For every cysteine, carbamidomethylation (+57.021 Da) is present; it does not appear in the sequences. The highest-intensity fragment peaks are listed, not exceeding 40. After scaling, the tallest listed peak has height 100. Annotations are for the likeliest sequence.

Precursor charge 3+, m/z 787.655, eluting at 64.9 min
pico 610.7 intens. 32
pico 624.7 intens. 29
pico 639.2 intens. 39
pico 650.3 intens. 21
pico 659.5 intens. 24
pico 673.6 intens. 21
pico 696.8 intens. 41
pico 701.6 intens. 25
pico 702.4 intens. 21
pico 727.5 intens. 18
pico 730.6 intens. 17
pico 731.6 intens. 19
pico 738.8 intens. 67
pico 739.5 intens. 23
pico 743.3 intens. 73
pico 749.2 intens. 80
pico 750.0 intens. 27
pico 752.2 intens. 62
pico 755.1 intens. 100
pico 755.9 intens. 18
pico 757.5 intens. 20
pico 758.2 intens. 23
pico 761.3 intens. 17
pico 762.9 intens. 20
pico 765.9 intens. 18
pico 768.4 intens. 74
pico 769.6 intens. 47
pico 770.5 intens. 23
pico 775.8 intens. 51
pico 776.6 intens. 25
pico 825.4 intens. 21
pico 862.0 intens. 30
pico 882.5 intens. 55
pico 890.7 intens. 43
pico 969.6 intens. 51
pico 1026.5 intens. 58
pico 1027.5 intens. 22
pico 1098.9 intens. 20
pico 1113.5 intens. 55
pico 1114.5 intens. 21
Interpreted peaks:
- y6, 825.4
- y7 +G, 882.5
- y8 +S, 969.6
- y9 +G, 1026.5
- y10 +S, 1113.5
- y12^2+ +CQ, 701.6
- y13^2+ +T, 752.2
- y16^2+ +GGY, 890.7
- b12^2+, 624.7
- b14^2+ +SG, 696.8
- b9-H3PO4, 761.3
- b13-H2O^2+, 659.5
- y5 or b7, 639.2
- b15-H2O^2+ or y21-H3PO4^3+, 731.6
- b17^2+ or y15^2+, 862.0
- parent-H3PO4^3+, 755.1
- y9 isotope, 1027.5
- y10 isotope, 1114.5
Rank 1: AS[Phospho]SKGAGGYTCQSGSGWDEFTK
Assignment confidence: 40%
Close rivals: ASS[Phospho]KGAGGYTCQSGSGWDEFTK 40%
The site of the modification is ambiguous.

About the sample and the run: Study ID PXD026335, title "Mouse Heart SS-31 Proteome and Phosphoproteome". Sample species: Mus musculus. Sample conditions: material: heart; extract: phosphopeptide enrichment (Fe-IMAC); method: LTQ Orbitrap Velos, CID ion trap MS/MS. The digesting enzyme was trypsin. These are CID spectra. Fragments were measured at unit resolution, so match them within 0.5 m/z.